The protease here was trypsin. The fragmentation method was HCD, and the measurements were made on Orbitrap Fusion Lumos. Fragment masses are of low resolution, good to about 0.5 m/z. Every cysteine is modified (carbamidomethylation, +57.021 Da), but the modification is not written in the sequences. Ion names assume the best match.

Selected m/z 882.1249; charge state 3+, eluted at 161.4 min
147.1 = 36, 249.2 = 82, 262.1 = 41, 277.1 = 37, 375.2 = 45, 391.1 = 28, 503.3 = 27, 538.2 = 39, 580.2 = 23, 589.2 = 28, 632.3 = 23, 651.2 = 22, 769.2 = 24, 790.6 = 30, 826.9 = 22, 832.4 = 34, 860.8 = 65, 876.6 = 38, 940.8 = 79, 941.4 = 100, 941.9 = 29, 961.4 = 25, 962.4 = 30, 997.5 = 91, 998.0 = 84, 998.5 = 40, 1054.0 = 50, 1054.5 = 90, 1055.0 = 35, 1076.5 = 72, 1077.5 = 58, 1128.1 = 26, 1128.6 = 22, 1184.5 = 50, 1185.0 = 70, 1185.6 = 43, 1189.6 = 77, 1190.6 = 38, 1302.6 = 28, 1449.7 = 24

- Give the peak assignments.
  * 503.3 = y4
* 632.3 = y5 +E
* 832.4 = y7 +SL
* 961.4 = y8 +E
* 1076.5 = y9 +D
* 1189.6 = y10 +L
* 1302.6 = y11 +L
* 1449.7 = y12 +F
* 826.9 = y14++ +TT
* 940.8 = y16++ +ND
* 997.5 = y17++ +I
* 1054.5 = y18++ +L
* 1128.1 = y19++ +M(+15.99)
* 1185.0 = y20++ +N
* 277.1 = b2 +YI
* 391.1 = b3 +N
* 538.2 = b4 +M(+15.99)
* 651.2 = b5 +L
* 249.2 = a2
* 1077.5 = y9 13C
* 1190.6 = y10 13C

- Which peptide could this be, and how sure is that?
  YINM(+15.99)LINDTTFLLDESLESLKR, 0.99

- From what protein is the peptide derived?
  Ubiquitin conjugation factor E4 B (Ube4b, Q9ES00), residues 897 to 918; it is shared, with other genes numbering 1.

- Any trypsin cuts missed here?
  Missed sites: 1, after K21.

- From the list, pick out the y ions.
  y4, y5, y7, y8, y9, y10, y11, y12, y14, y16, y17, y18, y19 and y20.

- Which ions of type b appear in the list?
  b2, b3, b4 and b5.